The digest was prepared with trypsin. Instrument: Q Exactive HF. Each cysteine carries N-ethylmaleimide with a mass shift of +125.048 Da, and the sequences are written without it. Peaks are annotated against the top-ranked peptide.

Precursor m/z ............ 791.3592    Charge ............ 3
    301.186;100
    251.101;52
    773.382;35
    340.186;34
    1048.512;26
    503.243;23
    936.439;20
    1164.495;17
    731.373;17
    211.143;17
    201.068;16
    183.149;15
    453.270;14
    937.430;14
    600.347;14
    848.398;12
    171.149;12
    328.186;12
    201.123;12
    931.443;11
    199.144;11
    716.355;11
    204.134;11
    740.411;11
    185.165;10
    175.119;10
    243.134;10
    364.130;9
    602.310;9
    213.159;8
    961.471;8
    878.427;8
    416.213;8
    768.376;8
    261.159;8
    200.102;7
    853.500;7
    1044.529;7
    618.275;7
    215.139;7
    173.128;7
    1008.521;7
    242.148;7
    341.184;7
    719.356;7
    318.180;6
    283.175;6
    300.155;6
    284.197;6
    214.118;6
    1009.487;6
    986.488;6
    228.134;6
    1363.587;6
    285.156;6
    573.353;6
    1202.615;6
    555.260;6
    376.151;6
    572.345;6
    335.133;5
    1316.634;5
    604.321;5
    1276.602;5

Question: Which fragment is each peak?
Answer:
204.134 → y2 +GK
301.186 → y3 +P
416.213 → y4 +D
503.243 → y5 +S
602.310 → y6 +V
716.355 → y7 +N
773.382 → y8 +G
936.439 → y9 +Y
1164.495 → y10 +C
1363.587 → y12 +AQ
376.151 → b3 +DYP
618.275 → b5 +LE
878.427 → b7 +LF
283.175 → y3-H2O
251.101 → a2
183.149 → internal-PL-CO
200.102 → internal-AQ
211.143 → internal-PL
214.118 → internal-NV
215.139 → internal-LE-CO
243.134 → internal-LE
261.159 → internal-LF
335.133 → internal-YGN
340.186 → internal-PLE
453.270 → internal-PLEL
731.373 → internal-PLELFM

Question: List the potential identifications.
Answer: DYPLELFMAQCYGNVSDPGK
Conf.: almost certain

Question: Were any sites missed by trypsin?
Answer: Zero missed sites.

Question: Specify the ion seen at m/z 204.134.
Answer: Peak at m/z 204.134, assigned y2: the last 2 residues (GK), charge 1+.